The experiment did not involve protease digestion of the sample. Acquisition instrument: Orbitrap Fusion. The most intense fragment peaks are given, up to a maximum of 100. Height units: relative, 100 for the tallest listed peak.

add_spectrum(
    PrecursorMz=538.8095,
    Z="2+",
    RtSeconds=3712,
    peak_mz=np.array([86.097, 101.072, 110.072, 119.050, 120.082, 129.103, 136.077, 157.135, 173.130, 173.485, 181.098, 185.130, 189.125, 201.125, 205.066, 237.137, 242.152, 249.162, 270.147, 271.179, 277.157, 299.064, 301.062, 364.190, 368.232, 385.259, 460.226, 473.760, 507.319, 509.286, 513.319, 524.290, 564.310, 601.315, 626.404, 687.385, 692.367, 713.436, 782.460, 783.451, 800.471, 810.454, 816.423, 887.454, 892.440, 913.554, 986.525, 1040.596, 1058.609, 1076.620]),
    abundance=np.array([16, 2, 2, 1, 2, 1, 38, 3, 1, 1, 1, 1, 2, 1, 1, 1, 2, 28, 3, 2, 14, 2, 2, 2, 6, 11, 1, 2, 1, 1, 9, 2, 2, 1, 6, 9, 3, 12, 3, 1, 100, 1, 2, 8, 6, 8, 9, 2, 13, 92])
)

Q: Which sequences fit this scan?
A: {"YLSSLQPRL": "very high"}

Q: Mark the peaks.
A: 385.259 is y3, 513.319 is y4, 626.404 is y5, 713.436 is y6, 800.471 is y7, 913.554 is y8, 277.157 is b2, 364.190 is b3, 564.310 is b5, 692.367 is b6, 271.179 is y2-NH3, 368.232 is y3-NH3, 782.460 is y7-H2O, 249.162 is a2, 1076.620 is precursor, 173.130 is int. LS-CO, 201.125 is int. LS, 242.152 is int. LQ, 86.097 is imm(L/I), 101.072 is imm(Q), 136.077 is imm(Y)

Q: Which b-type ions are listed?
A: b2, b3, b5 and b6.